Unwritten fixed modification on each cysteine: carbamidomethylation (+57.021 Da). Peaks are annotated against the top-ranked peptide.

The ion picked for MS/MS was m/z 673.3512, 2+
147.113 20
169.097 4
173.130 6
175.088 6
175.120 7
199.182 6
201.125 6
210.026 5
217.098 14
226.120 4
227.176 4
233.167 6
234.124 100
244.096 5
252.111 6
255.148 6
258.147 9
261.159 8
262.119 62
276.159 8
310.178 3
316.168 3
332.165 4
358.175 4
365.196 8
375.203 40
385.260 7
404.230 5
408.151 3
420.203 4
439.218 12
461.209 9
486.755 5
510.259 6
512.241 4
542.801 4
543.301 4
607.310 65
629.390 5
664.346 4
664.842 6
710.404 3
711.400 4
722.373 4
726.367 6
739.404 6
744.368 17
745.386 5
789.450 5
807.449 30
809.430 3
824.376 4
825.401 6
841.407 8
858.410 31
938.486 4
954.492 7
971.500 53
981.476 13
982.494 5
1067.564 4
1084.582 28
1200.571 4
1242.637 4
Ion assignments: y1 (147.113), y2 (276.159), y3 (439.218), y4 (510.259), y5 (607.310), y6 (744.368), y7 (858.410), y8 (971.500), y9 (1084.582), y9^2+ (542.801), b2 (262.119), b3 (375.203), y2-H2O (258.147), y6-H2O (726.367), y9-NH3 (1067.564), b3-NH3 (358.175), b6-NH3 (722.373), a2 (234.124), precursor-H2O^2+ (664.346), precursor-NH3^2+ (664.842), int(PA) (169.097), int(IL-CO) (199.182), int(IL) (227.176), int(FI-CO) (233.167), int(NH) (252.111), int(FI) (261.159), int(LNH) (365.196), int(NHPA) (420.203), y9^2+ isotope (543.301)
Proposed sequence: NFILNHPAYEK (almost certain)
PTMs: none | Chemical formula: C63H92N16O17 | Monoisotopic mass: 1344.6826 Da | Matched intensity: 71% | Cleavages seen: 9 of 10 | Measured neutral mass: 1344.688 Da

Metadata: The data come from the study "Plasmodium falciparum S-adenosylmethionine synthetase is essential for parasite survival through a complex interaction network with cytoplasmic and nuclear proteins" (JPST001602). Recorded for this sample: organism: Plasmodium falciparum; strain: NF54; extract: streptavidin pull-down of biotinylated proteins; method: nanoLC-MS/MS Orbitrap Exploris 480 DDA positive mode. Proteins were subjected to digestion with trypsin. Fragmentation method: HCD.